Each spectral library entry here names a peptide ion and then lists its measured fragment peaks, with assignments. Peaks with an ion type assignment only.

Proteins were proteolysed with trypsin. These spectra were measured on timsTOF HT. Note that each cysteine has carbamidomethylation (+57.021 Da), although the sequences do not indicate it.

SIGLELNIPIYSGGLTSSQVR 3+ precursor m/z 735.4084
picco 343.235 int. 10 "a4"; picco 371.231 int. 9 "b4"
picco 489.281 int. 29 "y4"; picco 568.789 int. 13 "y11-H2O++"
picco 576.309 int. 100 "y5"; picco 577.794 int. 29 "y11++"
picco 595.351 int. 9 "b6-H2O"; picco 677.359 int. 77 "y6"
picco 682.875 int. 17 "y13++"; picco 683.372 int. 25 "y13++ isotope"
picco 709.383 int. 12 "b7-H2O"; picco 710.371 int. 26 "b7-NH3"
picco 727.400 int. 23 "b7"; picco 790.446 int. 17 "y7"
picco 822.475 int. 15 "b8-H2O"; picco 823.451 int. 14 "b8-NH3"
picco 840.472 int. 36 "b8"; picco 847.466 int. 31 "y8"
picco 904.486 int. 71 "y9"; picco 937.540 int. 9 "b9"
picco 991.523 int. 43 "y10"; picco 1050.615 int. 30 "b10"
picco 1154.579 int. 24 "y11"; picco 1346.697 int. 24 "y13-H2O"
picco 1364.716 int. 24 "y13"
Confidence: confident, 99%

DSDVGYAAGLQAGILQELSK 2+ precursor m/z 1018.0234
picco 234.147 int. 3 "y2"; picco 318.093 int. 4 "b3"
picco 417.158 int. 7 "b4"; picco 474.183 int. 12 "b5"
picco 476.275 int. 14 "y4"; picco 604.333 int. 12 "y5"
picco 609.251 int. 6 "a6"; picco 619.235 int. 4 "b6-H2O"
picco 637.247 int. 20 "b6"; picco 680.291 int. 4 "a7"
picco 690.275 int. 3 "b7-H2O"; picco 708.283 int. 26 "b7"
picco 717.415 int. 21 "y6"; picco 761.308 int. 8 "b8-H2O"
picco 779.320 int. 29 "b8"; picco 809.944 int. 8 "y16++"
picco 830.507 int. 3 "y7"; picco 836.353 int. 6 "b9"
picco 887.526 int. 15 "y8"; picco 931.406 int. 5 "b10-H2O"
picco 949.422 int. 18 "b10"; picco 958.553 int. 23 "y9"
picco 1069.582 int. 3 "y10-NH3"; picco 1077.476 int. 7 "b11"
picco 1086.609 int. 20 "y10"; picco 1130.507 int. 2 "b12-H2O"
picco 1148.520 int. 5 "b12"; picco 1256.715 int. 9 "y12"
picco 1318.625 int. 3 "b14"; picco 1327.753 int. 9 "y13"
picco 1398.799 int. 9 "y14"; picco 1561.862 int. 5 "y15"
picco 1601.861 int. 5 "y16-NH3"; picco 1618.890 int. 6 "y16"
picco 1717.950 int. 8 "y17"; picco 2035.032 int. 100 "prec"
Confidence: confident, 99%